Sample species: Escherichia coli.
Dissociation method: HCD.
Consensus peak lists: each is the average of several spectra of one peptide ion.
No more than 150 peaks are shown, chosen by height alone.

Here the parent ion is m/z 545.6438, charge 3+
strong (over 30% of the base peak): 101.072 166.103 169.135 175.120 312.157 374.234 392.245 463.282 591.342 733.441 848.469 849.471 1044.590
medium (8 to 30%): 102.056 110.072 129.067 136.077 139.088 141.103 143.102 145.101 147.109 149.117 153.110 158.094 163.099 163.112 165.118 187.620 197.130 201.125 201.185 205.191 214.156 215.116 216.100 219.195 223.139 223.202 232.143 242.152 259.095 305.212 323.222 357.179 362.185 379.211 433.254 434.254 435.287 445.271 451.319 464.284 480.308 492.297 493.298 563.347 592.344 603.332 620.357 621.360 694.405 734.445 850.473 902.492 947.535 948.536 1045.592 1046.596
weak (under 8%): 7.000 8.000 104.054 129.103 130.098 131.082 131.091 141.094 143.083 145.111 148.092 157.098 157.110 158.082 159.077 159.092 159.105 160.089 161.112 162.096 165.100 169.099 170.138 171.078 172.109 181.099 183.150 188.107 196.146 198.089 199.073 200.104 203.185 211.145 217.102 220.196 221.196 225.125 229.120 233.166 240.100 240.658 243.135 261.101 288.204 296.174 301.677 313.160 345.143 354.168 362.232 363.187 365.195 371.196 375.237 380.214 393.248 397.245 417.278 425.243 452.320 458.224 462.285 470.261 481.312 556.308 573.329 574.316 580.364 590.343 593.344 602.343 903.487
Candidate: (itraq8)-SAQPVDIQIFGR - almost certain, 99%
PTMs: an iTRAQ 8-plex tag on the N-terminus; Theoretical neutral mass: 1633.9095 Da; Matched intensity: 52%; Bond coverage: 11 of 11; Protein match: Cell division protein ZapA (zapA, P0ADS2); Location: 2-13; Residues the ladder does not order: none
Fragment matches:
175.120 y_1
232.143 y_2
379.211 y_3
492.297 y_4
620.357 y_5
733.441 y_6
848.469 y_7
947.535 y_8
1044.590 y_9
392.245 b_1
463.282 b_2
591.342 b_3
902.492 b_6
157.110 y_1-H2O
158.094 y_1-NH3
215.116 y_2-NH3
362.185 y_3-NH3
603.332 y_5-NH3
445.271 b_2-H2O
573.329 b_3-H2O
574.316 b_3-NH3
435.287 a_2
563.347 a_3
312.157 int. PVD
357.179 int. DIQ
425.243 int. PVDI
470.261 int. DIQI
101.072 Imm-Q
305.212 intact tag
313.160 int. PVD M+1
363.187 y_3-NH3 M+1
380.214 y_3 M+1
393.248 b_1 M+1
464.284 b_2 M+1
493.298 y_4 M+1
592.344 b_3 M+1
593.344 b_3 M+2
621.360 y_5 M+1
734.445 y_6 M+1
849.471 y_7 M+1
850.473 y_7 M+2
903.487 b_6 M+1
948.536 y_8 M+1
1045.592 y_9 M+1
1046.596 y_9 M+2